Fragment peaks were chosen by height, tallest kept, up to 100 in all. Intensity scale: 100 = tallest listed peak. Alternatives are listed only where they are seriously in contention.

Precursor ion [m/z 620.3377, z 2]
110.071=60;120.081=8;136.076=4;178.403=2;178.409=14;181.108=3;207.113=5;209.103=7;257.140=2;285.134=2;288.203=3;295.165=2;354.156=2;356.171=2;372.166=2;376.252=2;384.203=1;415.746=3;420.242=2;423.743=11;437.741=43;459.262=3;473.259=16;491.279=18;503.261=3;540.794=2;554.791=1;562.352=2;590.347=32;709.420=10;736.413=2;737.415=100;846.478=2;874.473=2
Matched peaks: y2 +YL 295.17, y4 +HA 503.26, b1 +(tmtpro)-A 376.25, b2 +D 491.28, b3 +V 590.35, b4 +F 737.42, b5 +H 874.47, b5++ 437.74, b6++ +A 473.26, b7++ +Y 554.79, a3 562.35, a4 709.42, a5 846.48, int(HA-CO) 181.11, int(HA) 209.10, int(FH-CO) 257.14, int(FH) 285.13, int(FHA) 356.17, int(HAY) 372.17, int(VFH) 384.20, immonium H 110.07, immonium F 120.08, immonium Y 136.08
Candidate: (tmtpro)-ADVFHAYL
Estimated confidence: near certain, 99%
Calculated mass: 1238.6620 Da
Error: -0.9 ppm
Protein's organism: Homo sapiens
Stretches of unproven order: none

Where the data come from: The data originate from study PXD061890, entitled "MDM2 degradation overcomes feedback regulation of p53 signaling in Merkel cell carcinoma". Origin (species): Homo sapiens. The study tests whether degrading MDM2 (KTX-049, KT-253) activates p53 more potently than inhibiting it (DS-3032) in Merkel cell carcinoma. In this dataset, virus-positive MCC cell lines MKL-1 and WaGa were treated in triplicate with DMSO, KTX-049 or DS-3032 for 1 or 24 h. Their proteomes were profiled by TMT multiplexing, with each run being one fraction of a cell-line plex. Protease used: trypsin. Acquisition details: instrument Orbitrap Fusion Lumos, fragmentation HCD.